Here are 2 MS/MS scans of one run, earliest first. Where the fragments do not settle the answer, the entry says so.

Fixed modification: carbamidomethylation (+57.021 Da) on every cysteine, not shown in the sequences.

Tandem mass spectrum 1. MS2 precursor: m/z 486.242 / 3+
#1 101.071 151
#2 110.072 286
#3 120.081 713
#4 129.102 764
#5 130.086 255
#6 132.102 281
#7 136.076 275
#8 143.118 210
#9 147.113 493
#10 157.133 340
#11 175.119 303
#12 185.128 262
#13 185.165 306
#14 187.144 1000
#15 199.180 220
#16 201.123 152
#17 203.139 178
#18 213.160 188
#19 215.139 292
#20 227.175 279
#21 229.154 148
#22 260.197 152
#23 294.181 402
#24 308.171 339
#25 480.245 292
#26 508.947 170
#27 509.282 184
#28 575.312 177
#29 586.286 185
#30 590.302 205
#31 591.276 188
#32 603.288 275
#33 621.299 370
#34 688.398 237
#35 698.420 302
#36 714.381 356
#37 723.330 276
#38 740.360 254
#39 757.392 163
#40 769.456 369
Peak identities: no ion series assigned
Likeliest peptide: no peptide assigned
Neutral mass: 1455.704 Da

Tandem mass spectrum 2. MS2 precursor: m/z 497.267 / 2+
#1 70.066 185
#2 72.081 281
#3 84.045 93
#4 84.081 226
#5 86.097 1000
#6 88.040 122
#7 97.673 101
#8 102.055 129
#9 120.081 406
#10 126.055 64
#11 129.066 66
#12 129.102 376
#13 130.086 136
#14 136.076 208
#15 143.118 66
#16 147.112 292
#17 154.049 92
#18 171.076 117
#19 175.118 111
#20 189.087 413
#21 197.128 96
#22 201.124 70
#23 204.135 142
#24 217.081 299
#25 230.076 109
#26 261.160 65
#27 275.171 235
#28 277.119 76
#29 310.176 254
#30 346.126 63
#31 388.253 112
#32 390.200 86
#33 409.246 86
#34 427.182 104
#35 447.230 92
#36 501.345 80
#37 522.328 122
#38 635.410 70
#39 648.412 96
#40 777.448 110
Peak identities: y1 at 147.112, y2 at 204.135, y3 at 275.171, y4 at 388.253, y5 at 501.345, y6 at 648.412, y7 at 777.448, b2 at 217.081, b3 at 346.126, y1-18 at 129.102, y1-17 at 130.086, a2 at 189.087, int AG at 129.066, int FL at 261.160, int EF at 277.119, int EFL at 390.200, imm. E-18 at 84.045, imm. K-17 at 84.081, imm. L/I at 86.097, imm. E at 102.055, imm. F at 120.081
Likeliest peptide: SEEFLIAGK [98%]
Chemical formula: C45H72N10O15
Share of listed intensity explained: 66%
Protein match: Metalloproteinase inhibitor 1 (TIMP1, P01033)
Neutral mass: 992.519 Da

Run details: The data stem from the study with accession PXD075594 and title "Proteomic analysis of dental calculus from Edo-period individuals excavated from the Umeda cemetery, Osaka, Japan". The biological source of the sample is Homo sapiens. Sample conditions: material: dental calculus (archaeological). Protease: trypsin. Setup: Q Exactive Plus, HCD.